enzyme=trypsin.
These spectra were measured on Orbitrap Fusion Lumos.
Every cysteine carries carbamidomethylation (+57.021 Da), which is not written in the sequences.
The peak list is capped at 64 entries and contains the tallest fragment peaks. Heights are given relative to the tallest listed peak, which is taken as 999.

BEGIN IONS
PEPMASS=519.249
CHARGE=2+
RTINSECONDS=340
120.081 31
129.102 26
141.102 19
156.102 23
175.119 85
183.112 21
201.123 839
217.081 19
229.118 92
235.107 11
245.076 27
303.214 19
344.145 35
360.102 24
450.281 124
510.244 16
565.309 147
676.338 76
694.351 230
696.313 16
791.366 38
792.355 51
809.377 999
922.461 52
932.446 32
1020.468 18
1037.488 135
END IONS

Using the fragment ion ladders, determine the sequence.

Neutral precursor mass: 1036.483 Da, from m/z 519.249 at charge 2+.

y ladder as read from the C-terminus, with water plus a proton (19.018) as the base:
y1 175.119: +156.101 = R
y2 303.214: +128.095 = K
y3 450.281: +147.067 = F
y4 565.309: +115.028 = D
y5 694.351: +129.042 = E
y6 809.377: +115.026 = D
y7 922.461: +113.084 = L/I
Last y -> MH+ (whole peptide): 115.03 = D

The b-ion series, read from the N-terminus, with a start of 1.007 (one proton):
b2 229.118: +228.111 = a gap that may be D + L/I, or E + V, or M + P (this step gives no order)
b3 344.145: +115.027 = D

Matched peptide: DIDEDFKR. Calculated mass: 1036.483 Da. Caveat: nothing in these steps tells L from I.

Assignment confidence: 0.99
Labelled peaks: y_6 (809.377), a_2 (201.123), y_5 (694.351), y_4 (565.309), precursor (1037.488), y_3 (450.281), b_2 (229.118), y_1 (175.119), y_5-H2O (676.338), y_7 (922.461), y_6-NH3 (792.355), y_6-H2O (791.366), b_3 (344.145), immonium F (120.081), int(DE) (245.076), int(DED) (360.102), y_2 (303.214), int(DE-CO) (217.081), precursor-H2O 2+ (510.244)